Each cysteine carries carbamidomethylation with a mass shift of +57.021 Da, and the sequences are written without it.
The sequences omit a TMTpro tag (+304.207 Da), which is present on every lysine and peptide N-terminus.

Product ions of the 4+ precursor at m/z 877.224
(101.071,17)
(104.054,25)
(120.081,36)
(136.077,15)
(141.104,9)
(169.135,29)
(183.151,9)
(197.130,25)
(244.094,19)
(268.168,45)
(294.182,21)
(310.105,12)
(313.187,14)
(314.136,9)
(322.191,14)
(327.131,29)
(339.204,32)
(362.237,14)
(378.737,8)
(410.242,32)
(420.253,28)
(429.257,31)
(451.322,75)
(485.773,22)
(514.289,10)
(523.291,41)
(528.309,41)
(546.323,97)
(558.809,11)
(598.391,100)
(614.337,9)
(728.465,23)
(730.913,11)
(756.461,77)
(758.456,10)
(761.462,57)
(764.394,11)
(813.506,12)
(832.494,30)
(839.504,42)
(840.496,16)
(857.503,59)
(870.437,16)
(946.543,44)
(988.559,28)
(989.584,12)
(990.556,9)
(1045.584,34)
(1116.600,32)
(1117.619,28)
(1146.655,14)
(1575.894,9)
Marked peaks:
451.32 → y1 +K
598.39 → y2 +F
761.46 → y3 +Y
832.49 → y4 +A
946.54 → y5 +N
1146.66 → y7 +TV
362.24 → b1 +G
546.32 → b3 +PS
756.46 → b5 +PL
857.50 → b6 +T
988.56 → b7 +M
1045.58 → b8 +G
1116.60 → b9 +A
528.31 → b3-18
839.50 → b6-18
728.47 → a5
169.14 → internal PV-28
197.13 → internal PV
244.09 → internal QD
268.17 → internal PVA
313.19 → internal VAAA
339.20 → internal PVAA
410.24 → internal PVAAA
101.07 → Q immonium
104.05 → M immonium
120.08 → F immonium
136.08 → Y immonium
What it could be:
#1 GPSPLTMGAQDTLPVAAAFTETVNAYFK (strong)
Calculated monoisotopic mass: 3504.8460 Da
Share of listed intensity explained: 73%
Bonds covered: 13 of 27
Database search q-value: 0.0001
Organism: Mus musculus
Observed mass: 3504.867 Da

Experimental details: Organism(s): Mus musculus. Conditions of this sample: material: medial prefrontal cortex. Proteolysis was carried out with trypsin. Instrument = Orbitrap Fusion Lumos.